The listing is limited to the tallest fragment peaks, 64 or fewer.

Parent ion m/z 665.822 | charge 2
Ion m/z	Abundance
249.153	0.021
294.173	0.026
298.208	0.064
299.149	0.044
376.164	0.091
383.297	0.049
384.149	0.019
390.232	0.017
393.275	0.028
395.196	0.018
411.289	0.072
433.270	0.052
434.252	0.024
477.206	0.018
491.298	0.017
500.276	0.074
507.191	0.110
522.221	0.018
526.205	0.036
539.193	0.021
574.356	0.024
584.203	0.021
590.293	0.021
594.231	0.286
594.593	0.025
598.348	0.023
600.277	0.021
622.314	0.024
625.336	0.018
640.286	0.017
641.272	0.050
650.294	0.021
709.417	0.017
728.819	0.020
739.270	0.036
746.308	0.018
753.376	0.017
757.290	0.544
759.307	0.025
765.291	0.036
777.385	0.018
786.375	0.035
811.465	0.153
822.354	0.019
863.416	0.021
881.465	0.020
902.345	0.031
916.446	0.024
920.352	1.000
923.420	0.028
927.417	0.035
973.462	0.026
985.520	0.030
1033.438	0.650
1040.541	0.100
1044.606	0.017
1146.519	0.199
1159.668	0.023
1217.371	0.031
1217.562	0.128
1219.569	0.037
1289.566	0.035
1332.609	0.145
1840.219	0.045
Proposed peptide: IAIIYYSMYGH - secure, 99%
PTMs: none
Formula: C64H91N13O16S
Monoisotopic mass: 1329.6427 Da
From protein: Flavodoxin-like domain-containing protein (PDIGIT_LOCUS4620, A0A9W4U8N4)
Species: Periconia digitata
Neutral mass: 1329.629 Da
Specificity: one end was not made by the enzyme
Order taken from the database: Y9-H11
Fragment annotation: 298.208: b3, 376.164: y3, 383.297: a4, 411.289: b4, 507.191: y4, 574.356: b5, 594.231: y5, 600.277: y10-18^2, 739.270: y6-18, 757.290: y6, 902.345: y7-18, 920.352: y7, 1033.438: y8, 1146.519: y9, 1217.562: y10

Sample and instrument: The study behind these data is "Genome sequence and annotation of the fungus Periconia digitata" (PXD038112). Species of origin: Periconia digitata. Sample conditions: strain: Y3 (CNCM I-4278); material: mycelium. Digestion protease: trypsin. Tandem mass spectra were obtained on timsTOF Pro.